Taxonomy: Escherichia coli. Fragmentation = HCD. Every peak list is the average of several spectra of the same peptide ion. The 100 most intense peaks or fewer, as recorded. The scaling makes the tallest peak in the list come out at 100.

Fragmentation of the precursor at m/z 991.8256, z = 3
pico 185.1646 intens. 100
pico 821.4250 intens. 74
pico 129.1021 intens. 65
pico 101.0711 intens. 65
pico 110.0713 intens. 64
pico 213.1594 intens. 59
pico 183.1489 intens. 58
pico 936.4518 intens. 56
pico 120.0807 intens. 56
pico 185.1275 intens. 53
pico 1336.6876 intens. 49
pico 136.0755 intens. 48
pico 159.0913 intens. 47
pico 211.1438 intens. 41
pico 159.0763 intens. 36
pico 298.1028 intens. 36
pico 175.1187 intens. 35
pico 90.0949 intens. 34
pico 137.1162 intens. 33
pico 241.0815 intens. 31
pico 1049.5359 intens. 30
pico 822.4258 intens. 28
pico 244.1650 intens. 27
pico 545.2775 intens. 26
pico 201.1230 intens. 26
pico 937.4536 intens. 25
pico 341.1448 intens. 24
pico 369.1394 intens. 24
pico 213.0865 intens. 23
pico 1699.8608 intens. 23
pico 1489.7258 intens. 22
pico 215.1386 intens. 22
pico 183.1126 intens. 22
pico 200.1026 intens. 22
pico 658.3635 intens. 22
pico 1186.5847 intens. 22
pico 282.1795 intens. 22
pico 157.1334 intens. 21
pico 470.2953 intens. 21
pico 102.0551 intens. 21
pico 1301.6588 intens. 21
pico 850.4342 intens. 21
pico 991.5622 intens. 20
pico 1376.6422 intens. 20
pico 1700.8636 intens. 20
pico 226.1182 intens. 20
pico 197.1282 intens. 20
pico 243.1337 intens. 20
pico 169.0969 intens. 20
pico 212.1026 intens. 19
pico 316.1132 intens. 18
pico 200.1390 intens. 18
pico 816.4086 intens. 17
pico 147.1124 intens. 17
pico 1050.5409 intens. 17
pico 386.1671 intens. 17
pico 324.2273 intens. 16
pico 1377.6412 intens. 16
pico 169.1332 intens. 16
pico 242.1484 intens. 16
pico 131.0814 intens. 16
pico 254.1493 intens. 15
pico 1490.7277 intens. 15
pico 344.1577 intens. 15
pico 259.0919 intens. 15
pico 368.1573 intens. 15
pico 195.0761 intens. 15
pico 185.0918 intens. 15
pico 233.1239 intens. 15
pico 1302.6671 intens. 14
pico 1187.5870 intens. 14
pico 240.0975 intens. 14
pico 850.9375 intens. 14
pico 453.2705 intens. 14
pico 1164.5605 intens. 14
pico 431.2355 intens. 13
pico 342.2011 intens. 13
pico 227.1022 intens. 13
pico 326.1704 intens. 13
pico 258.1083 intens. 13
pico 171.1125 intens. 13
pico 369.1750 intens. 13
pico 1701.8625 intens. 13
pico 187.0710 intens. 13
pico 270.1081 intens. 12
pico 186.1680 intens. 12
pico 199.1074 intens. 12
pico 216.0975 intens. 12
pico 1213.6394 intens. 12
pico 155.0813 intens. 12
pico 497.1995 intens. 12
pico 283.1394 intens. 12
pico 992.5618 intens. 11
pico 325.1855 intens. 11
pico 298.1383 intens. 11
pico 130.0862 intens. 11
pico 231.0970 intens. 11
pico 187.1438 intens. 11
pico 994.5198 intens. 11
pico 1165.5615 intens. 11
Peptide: LVEEGAQVS[Carbamidomethyl]AGQPILEMDLDYLNANAR - very likely, 90%
Modifications: carbamidomethylation on S9; Bond coverage: 10 of 26; Protein's organism: Escherichia coli
Ions assigned: 101.07 (imm. Q) | 102.06 (imm. E) | 136.08 (imm. Y) | 175.12 (y1) | 185.16 (a2) | 186.17 (a2 13C) | 213.16 (b2) | 240.10 (internal EGA-H2O) | 258.11 (internal EGA) | 283.14 (internal GQP) | 298.10 (internal EEG-H2O) | 316.11 (internal EEG) | 324.23 (internal PIL) | 342.20 (b3) | 386.17 (internal EGAQ) | 431.24 (y4) | 453.27 (internal PILE) | 545.28 (y5) | 658.36 (y6) | 821.43 (y7) | 822.43 (y7 13C) | 936.45 (y8) | 937.45 (y8 13C) | 1049.54 (y9) | 1050.54 (y9 13C) | 1164.56 (y10) | 1165.56 (y10 13C)